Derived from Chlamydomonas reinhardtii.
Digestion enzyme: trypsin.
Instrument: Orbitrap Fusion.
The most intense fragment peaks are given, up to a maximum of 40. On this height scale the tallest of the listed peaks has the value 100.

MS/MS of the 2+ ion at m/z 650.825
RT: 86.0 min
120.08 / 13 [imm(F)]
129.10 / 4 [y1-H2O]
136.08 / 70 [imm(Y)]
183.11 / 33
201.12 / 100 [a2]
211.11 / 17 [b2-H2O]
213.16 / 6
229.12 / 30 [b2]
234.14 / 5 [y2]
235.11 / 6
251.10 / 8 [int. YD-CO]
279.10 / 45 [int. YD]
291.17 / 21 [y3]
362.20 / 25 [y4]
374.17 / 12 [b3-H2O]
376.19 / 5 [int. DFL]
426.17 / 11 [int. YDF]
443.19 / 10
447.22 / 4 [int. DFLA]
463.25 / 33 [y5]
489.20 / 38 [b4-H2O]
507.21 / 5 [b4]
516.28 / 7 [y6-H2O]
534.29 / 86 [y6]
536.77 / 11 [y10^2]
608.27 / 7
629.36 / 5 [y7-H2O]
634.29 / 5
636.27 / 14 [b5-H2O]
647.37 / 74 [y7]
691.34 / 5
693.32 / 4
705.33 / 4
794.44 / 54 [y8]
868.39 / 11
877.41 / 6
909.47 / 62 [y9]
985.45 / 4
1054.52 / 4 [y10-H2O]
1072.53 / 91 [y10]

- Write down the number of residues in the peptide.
  Residue count: 12.

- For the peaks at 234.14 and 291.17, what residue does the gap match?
  Subtraction gives 57.03, which matches the residue mass of glycine (G) (57.02).

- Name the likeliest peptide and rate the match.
  EVYDFLATAGSK
ID confidence: 99%

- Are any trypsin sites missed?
  No site was missed.

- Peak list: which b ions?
  b2 and b4.

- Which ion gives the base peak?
  m/z 201.12 is assigned as a2, that is, the first 2 residues (EV), charge 1+, minus CO.